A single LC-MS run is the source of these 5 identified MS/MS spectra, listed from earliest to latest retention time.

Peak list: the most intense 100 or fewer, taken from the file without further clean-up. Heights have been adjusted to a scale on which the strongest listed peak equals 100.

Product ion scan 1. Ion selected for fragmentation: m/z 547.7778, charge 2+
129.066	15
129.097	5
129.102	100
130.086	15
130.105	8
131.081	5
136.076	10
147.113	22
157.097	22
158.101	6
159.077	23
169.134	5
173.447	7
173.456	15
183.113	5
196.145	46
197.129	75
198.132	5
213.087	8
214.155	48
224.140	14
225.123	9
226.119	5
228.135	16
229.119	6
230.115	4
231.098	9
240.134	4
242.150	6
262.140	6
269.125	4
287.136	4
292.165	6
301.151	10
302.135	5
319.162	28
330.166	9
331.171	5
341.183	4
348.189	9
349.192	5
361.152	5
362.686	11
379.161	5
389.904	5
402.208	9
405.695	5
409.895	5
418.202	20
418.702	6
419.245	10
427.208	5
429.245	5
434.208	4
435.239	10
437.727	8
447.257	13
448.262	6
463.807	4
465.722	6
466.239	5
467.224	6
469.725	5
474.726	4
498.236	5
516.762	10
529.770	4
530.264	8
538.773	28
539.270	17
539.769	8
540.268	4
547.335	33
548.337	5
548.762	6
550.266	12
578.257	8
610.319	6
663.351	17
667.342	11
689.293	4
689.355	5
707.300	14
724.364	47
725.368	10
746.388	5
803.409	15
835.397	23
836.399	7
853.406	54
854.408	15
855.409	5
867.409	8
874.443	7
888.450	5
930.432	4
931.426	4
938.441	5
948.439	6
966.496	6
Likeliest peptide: QIEGGYKGDK
Certainty: 0.99
Other contenders: none found
Calculated mass: 1093.5404 Da | Error: +0.6 ppm | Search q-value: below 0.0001 | From protein: Putative K(+)-stimulated pyrophosphate-energized sodium pump (hppA, Q8RHJ2) | Precursor neutral mass: 1093.541 Da
Peak identities: 147.113 y1 +K | 262.140 y2 +D | 319.162 y3 +G | 447.257 y4 +K | 610.319 y5 +Y | 667.342 y6 +G | 724.364 y7 +G | 362.686 y7^2+ | 853.406 y8 +E | 427.208 y8^2+ | 966.496 y9 +I | 242.150 b2 +QI | 948.439 b9 | 474.726 b9^2+ | 129.102 y1-18 | 130.086 y1-17 | 301.151 y3-18 | 302.135 y3-17 | 429.245 y4-18 | 835.397 y8-18 | 418.202 y8-18^2+ | 224.140 b2-18 | 225.123 b2-17 | 467.224 b5-18 | 930.432 b9-18 | 465.722 b9-18^2+ | 214.155 a2 | 538.773 parent-18^2+ | 136.076 immonium Y | 130.105 y1-18 isotope | 418.702 y8-18^2+ isotope | 448.262 y4 isotope | 539.270 parent-18^2+ isotope | 539.769 parent-18^2+ 2nd isotope | 540.268 parent-18^2+ 3rd isotope | 725.368 y7 isotope | 836.399 y8-18 isotope | 854.408 y8 isotope | 855.409 y8 2nd isotope
Probable co-eluting peptide: TGAGM[Oxidation]LDC[Carbamidomethyl]KK (2+, m/z 548.76): 159.077 b2 | 230.115 b3 | 287.136 b4 | 435.239 y3 | 550.266 y4 | 663.351 y5 | 867.409 y7 | 938.441 y8

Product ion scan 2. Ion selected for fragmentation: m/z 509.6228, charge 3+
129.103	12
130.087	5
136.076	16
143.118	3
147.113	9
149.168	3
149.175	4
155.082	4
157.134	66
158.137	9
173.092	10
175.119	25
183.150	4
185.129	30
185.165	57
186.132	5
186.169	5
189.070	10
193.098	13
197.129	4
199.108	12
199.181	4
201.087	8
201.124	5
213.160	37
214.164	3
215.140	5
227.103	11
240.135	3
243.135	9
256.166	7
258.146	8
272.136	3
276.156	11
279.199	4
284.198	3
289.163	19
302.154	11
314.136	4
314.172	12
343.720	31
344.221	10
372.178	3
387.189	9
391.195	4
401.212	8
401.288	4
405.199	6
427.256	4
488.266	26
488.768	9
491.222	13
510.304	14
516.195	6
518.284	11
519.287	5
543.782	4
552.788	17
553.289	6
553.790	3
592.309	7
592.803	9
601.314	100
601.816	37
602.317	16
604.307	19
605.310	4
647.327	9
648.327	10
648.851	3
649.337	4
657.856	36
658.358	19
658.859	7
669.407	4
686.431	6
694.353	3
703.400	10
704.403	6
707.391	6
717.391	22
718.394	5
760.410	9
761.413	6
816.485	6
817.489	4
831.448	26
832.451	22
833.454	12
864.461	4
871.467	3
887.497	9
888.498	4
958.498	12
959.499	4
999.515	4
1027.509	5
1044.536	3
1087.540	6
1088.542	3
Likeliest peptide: IVLPESSDERIIR
Certainty: 0.99
Other contenders: none found
Calculated mass: 1525.8464 Da | Error: +0.1 ppm | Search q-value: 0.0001 | From protein: Phosphate acetyltransferase (pta, D5RD20) | Precursor neutral mass: 1525.847 Da
Peak identities: 175.119 y1 +R | 401.288 y3 +II | 279.199 y4^2+ +R | 686.431 y5 +E | 343.720 y5^2+ | 488.266 y8^2+ +SSD | 552.788 y9^2+ +E | 601.314 y10^2+ +P | 401.212 y10^3+ | 657.856 y11^2+ +L | 707.391 y12^2+ +V | 213.160 b2 +IV | 669.407 y5-17 | 871.467 y7-17 | 958.498 y8-17 | 1087.540 y9-17 | 543.782 y9-18^2+ | 592.309 y10-18^2+ | 592.803 y10-17^2+ | 648.851 y11-18^2+ | 185.165 a2 | 199.108 int(PE-28) | 227.103 int(PE) | 314.136 int(PES) | 516.195 int(PESSD) | 186.169 a2 isotope | 214.164 b2 isotope | 344.221 y5^2+ isotope | 488.768 y8^2+ isotope | 553.289 y9^2+ isotope | 553.790 y9^2+ 2nd isotope | 601.816 y10^2+ isotope | 602.317 y10^2+ 2nd isotope | 658.358 y11^2+ isotope | 658.859 y11^2+ 2nd isotope | 959.499 y8-17 isotope | 1088.542 y9-17 isotope
Probable co-eluting peptide: AIALELEEK (2+, m/z 508.29): 147.113 y1 | 185.129 b2 | 256.166 b3 | 276.156 y2 | 405.199 y3 | 518.284 y4 | 647.327 y5 | 760.410 y6 | 831.448 y7

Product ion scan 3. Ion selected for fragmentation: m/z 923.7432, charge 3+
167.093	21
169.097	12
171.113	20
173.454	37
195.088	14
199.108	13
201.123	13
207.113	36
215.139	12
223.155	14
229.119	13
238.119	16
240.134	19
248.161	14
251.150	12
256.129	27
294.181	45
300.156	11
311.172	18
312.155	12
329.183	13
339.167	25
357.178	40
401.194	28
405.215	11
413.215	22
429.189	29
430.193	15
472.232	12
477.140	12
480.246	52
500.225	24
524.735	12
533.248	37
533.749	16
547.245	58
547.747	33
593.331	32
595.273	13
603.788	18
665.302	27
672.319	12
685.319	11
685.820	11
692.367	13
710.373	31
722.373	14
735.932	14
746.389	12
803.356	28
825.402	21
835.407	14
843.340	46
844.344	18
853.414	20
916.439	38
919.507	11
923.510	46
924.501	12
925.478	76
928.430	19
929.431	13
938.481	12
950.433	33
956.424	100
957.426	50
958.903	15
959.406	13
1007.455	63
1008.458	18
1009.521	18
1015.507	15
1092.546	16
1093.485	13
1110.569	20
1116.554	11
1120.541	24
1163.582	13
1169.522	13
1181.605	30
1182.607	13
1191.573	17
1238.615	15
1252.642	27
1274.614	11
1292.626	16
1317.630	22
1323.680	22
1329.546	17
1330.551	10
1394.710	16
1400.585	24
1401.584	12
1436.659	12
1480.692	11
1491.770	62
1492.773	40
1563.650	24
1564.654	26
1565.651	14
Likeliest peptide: SFGHAGDGNLHIYAC[Carbamidomethyl]SNDMEIGEFK
Certainty: 0.99
Other contenders: none found
Calculated mass: 2768.1959 Da | Error: +4.3 ppm | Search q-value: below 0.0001 | From protein: Putative glycolate oxidase, subunit GlcD (glcD, D5REL4) | Precursor neutral mass: 2768.208 Da
Peak identities: 294.181 y2 +FK | 480.246 y4 +GE | 593.331 y5 +I | 722.373 y6 +E | 853.414 y7 +M | 1169.522 y10 +SND | 1329.546 y11 +C[Carbamidomethyl] | 1400.585 y12 +A | 1563.650 y13 +Y | 429.189 b4 | 500.225 b5 +A | 843.340 b9 | 956.424 b10 +L | 1093.485 b11 +H | 547.245 b11^2+ | 603.788 b12^2+ +I | 685.319 b13^2+ +Y | 958.903 b18^2+ | 405.215 y3-18 | 835.407 y7-18 | 950.433 y8-18 | 595.273 b12-17^2+ | 207.113 a2 | 401.194 a4 | 472.232 a5 | 928.430 a10 | 300.156 int(EIG) | 477.140 int(C[Carbamidomethyl]SND) | 430.193 b4 isotope | 547.747 b11^2+ isotope | 685.820 b13^2+ isotope | 844.344 b9 isotope | 929.431 a10 isotope | 957.426 b10 isotope | 959.406 b18^2+ isotope | 1330.551 y11 isotope | 1401.584 y12 isotope | 1564.654 y13 isotope | 1565.651 y13 2nd isotope

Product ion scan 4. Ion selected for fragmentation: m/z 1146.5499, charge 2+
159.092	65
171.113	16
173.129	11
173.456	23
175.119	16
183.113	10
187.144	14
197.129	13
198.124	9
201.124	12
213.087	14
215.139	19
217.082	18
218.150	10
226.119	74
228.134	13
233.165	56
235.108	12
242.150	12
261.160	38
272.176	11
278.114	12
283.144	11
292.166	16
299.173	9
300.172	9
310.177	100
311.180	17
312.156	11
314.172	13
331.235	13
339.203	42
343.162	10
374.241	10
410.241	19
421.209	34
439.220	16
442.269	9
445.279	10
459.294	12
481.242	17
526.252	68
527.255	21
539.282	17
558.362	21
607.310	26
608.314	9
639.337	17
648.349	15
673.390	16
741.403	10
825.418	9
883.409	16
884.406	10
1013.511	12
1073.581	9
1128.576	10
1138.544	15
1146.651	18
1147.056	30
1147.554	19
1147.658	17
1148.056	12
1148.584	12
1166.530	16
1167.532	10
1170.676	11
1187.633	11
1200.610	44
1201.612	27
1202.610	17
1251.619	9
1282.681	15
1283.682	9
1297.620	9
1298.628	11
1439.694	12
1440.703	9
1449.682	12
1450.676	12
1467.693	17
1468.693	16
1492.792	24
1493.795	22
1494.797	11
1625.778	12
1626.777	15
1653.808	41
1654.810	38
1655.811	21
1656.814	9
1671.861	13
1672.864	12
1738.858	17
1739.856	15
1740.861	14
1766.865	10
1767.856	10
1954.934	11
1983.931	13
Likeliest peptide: LFYNDQNDRISTWISEYK
Certainty: 0.98
Other contenders: none found
Calculated mass: 2291.0859 Da | Error: -0.3 ppm | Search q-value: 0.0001 | From protein: ParB/Sulfiredoxin domain-containing protein (HMPREF0397_1791, D5RF06) | Precursor neutral mass: 2291.085 Da
Peak identities: 310.177 y2 +YK | 439.220 y3 +E | 526.252 y4 +S | 639.337 y5 +I | 825.418 y6 +W | 1282.681 y10 | 261.160 b2 +LF | 1166.530 b9 | 1467.693 b12 +IST | 1766.865 b14 +WI | 292.166 y2-18 | 421.209 y3-18 | 1449.682 b12-18 | 1450.676 b12-17 | 233.165 a2 | 1439.694 a12 | 1738.858 a14 | 159.092 immonium W | 311.180 y2 isotope | 527.255 y4 isotope | 1167.532 b9 isotope | 1283.682 y10 isotope | 1440.703 a12 isotope | 1468.693 b12 isotope | 1739.856 a14 isotope | 1740.861 a14 2nd isotope | 1767.856 b14 isotope

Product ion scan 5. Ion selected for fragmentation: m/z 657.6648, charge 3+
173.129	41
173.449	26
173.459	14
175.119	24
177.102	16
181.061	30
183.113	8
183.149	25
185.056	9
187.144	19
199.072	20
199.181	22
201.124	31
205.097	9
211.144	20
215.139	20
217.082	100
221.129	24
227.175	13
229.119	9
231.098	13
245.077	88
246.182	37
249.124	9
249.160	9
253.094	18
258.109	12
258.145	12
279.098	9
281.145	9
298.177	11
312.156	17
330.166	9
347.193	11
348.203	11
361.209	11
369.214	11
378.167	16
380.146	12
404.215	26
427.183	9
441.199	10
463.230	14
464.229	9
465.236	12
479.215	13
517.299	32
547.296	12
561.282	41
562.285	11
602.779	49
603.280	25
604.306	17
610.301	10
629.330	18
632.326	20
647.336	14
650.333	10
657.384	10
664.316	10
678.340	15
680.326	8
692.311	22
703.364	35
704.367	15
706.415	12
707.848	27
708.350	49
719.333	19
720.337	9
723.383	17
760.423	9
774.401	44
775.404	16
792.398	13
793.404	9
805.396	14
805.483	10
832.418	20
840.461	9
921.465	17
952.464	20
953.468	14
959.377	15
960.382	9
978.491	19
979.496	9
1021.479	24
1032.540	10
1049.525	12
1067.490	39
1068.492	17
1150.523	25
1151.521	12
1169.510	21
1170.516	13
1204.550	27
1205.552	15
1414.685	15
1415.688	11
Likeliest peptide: NEISLPLHDFLSEDDVK
Certainty: 0.99
Other contenders: none found
Calculated mass: 1969.9633 Da | Error: +4.7 ppm | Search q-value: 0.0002 | From protein: DegT/DnrJ/EryC1/StrS aminotransferase family protein (HMPREF0397_1958, D5RFH3) | Precursor neutral mass: 1969.973 Da
Peak identities: 246.182 y2 +VK | 361.209 y3 +D | 692.311 y6 +SED | 805.396 y7 +L | 952.464 y8 +F | 1067.490 y9 +D | 1204.550 y10 +H | 602.779 y10^2+ | 1414.685 y12 +PL | 707.848 y12^2+ | 427.183 b4-17 | 603.280 y10^2+ isotope | 953.468 y8 isotope | 1068.492 y9 isotope | 1205.552 y10 isotope | 1415.688 y12 isotope

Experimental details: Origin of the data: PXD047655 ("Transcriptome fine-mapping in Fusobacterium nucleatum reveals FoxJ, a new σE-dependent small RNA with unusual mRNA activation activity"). In terms of species, the sample is from Fusobacterium nucleatum subsp. nucleatum ATCC 23726. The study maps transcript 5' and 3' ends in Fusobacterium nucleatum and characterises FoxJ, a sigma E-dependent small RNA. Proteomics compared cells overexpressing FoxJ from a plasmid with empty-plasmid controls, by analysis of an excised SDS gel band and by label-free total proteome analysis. The peptides result from digestion with trypsin. These are HCD spectra acquired on Orbitrap Fusion.